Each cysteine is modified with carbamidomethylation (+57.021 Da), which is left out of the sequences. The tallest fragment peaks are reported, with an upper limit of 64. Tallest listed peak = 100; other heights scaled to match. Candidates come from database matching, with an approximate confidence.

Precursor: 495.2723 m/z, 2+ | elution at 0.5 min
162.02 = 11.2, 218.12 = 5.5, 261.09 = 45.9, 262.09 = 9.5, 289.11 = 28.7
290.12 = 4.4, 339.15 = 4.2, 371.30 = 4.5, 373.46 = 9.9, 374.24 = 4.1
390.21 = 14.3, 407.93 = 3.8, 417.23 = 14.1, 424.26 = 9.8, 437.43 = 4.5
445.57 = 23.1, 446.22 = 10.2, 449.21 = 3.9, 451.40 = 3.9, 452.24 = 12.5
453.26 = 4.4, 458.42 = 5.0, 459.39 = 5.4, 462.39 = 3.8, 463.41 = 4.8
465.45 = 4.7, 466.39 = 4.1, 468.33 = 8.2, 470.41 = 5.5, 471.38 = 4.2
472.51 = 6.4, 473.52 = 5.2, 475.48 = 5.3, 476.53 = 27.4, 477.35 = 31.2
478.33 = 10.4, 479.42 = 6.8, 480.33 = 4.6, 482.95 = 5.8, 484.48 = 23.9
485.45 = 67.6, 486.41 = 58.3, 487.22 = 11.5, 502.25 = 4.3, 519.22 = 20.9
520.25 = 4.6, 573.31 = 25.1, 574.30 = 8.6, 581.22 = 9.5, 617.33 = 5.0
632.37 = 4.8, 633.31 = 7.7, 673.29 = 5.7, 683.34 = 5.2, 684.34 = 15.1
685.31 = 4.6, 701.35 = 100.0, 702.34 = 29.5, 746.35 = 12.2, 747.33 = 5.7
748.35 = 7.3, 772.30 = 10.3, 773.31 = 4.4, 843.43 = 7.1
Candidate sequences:
* (+26.02)-VYQQQVAK: 75%
* other: 25%
Ion assignments: y2 = 218.12; a2 = 261.09; b2 = 289.11; b3 = 417.23; y5 = 573.31; y5+i = 574.30; b5 = 673.29; y6-18 = 683.34; y6-17 = 684.34; y6-17+i = 685.31; y6 = 701.35; y6+i = 702.34; b6 = 772.30; b6+i = 773.31; b7 = 843.43

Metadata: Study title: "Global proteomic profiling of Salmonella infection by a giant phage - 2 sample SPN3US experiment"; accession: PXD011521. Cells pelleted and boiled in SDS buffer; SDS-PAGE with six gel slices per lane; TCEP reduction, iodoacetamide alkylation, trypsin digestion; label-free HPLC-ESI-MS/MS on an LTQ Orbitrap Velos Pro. enzyme=trypsin. Data acquired on LTQ Orbitrap Velos. Fragment m/z values are accurate only to about 0.5.